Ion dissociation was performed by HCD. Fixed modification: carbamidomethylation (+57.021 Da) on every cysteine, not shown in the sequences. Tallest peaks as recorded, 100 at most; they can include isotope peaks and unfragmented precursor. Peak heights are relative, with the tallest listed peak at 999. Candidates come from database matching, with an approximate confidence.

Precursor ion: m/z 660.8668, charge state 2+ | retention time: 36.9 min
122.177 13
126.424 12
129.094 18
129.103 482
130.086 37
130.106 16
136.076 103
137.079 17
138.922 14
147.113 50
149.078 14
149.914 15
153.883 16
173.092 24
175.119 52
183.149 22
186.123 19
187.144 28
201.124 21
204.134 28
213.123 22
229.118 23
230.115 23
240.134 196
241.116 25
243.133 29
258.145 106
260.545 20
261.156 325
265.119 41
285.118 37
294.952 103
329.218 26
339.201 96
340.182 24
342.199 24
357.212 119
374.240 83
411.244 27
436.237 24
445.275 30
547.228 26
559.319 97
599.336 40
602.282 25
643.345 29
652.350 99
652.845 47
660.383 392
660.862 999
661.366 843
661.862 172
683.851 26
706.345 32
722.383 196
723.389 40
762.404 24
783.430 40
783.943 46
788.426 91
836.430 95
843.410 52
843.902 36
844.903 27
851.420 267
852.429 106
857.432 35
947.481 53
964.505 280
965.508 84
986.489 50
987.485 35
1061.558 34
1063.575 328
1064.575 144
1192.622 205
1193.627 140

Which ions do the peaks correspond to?
147.11  y1
204.13  y2
261.16  y3
374.24  y4
445.28  y5
559.32  y6
722.38  y7
851.42  y8
964.51  y9
1063.58  y10
1192.62  y11
258.15  b2
357.21  b3
599.34  b5
762.40  b6
947.48  b8
129.10  y1-H2O
130.09  y1-NH3
186.12  y2-H2O
240.13  b2-H2O
241.12  b2-NH3
339.20  b3-H2O
329.22  a3
652.35  precursor-NH3^2+
660.86  precursor^2+
201.12  EV-CO internal
229.12  EV internal
243.13  LE internal
342.20  EVL internal
136.08  Imm-Y
130.11  y1-H2O isotope
137.08  Imm-Y isotope
661.37  precursor^2+ isotope
661.86  precursor^2+ 2nd isotope
723.39  y7 isotope
852.43  y8 isotope
965.51  y9 isotope
1064.58  y10 isotope
1193.63  y11 isotope

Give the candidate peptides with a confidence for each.
KEVLEYNAIGGK
How sure: 0.90

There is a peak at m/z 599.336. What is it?
The signal at m/z 599.336 is annotated b5: the first 5 residues (KEVLE), charge 1+.

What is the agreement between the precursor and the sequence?
Theoretical m/z 660.8615; mass error +8.0 ppm.